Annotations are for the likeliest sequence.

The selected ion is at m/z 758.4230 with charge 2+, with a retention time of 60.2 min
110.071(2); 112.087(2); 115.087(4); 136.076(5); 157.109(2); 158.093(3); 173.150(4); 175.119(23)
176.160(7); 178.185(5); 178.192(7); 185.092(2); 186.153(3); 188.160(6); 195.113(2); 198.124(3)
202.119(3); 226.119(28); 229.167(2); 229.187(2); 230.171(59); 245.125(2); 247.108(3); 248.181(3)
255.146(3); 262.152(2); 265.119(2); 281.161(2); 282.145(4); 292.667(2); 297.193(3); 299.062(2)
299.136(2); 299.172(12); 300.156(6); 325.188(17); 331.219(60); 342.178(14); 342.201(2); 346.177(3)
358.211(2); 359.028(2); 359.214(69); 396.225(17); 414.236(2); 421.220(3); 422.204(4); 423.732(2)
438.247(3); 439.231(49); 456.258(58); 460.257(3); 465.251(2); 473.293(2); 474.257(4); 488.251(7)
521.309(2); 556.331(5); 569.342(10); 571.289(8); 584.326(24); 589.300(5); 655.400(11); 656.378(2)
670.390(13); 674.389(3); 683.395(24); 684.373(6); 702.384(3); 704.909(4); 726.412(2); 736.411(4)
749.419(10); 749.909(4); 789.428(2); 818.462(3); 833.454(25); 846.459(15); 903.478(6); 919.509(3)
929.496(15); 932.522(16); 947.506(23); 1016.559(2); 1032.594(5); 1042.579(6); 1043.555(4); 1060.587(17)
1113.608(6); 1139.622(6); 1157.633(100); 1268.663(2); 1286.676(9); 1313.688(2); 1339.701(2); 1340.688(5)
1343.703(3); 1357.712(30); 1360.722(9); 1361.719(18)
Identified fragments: 175.119: y1+ +R, 262.152: y2+ +S, 569.342: y5+ +LPP, 670.390: y6+ +T, 833.454: y7+ +Y, 932.522: y8+ +V, 359.214: b1+ +(+229.16)-E, 584.326: b3+ +PQ, 683.395: b4+ +V, 846.459: b5+ +Y, 947.506: b6+ +T, 1060.587: b7+ +L, 1157.633: b8+ +P, 157.109: y1-H2O+, 158.093: y1-NH3+, 245.125: y2-NH3+, 342.178: y3-NH3+, 438.247: y4-H2O+, 439.231: y4-NH3+, 929.496: b6-H2O+, 1042.579: b7-H2O+, 1043.555: b7-NH3+, 331.219: a1+, 556.331: a3+, 655.400: a4+, 818.462: a5+, 919.509: a6+, 1032.594: a7+, 749.419: precursor-H2O++, 749.909: precursor-NH3++, 185.092: internal-PS, 195.113: internal-PP, 198.124: internal-PQ-CO, 226.119: internal-PQ, 247.108: internal-YT-H2O, 265.119: internal-YT, 282.145: internal-PPS, 325.188: internal-PQV, 488.251: internal-PQVY, 589.300: internal-PQVYT, 702.384: internal-PQVYTL, 112.087: imm. R-NH3, 136.076: imm. Y, 230.171: intact tag
Match: (+229.16)-EPQVYTLPPSR
Probability: 99%
Precursor error: +1.2 ppm; Matched intensity: 69%

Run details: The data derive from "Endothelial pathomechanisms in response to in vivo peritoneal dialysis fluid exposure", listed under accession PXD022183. Source species: Homo sapiens. The sample was digested using trypsin. Spectra were acquired by HCD fragmentation; the instrument was Q Exactive.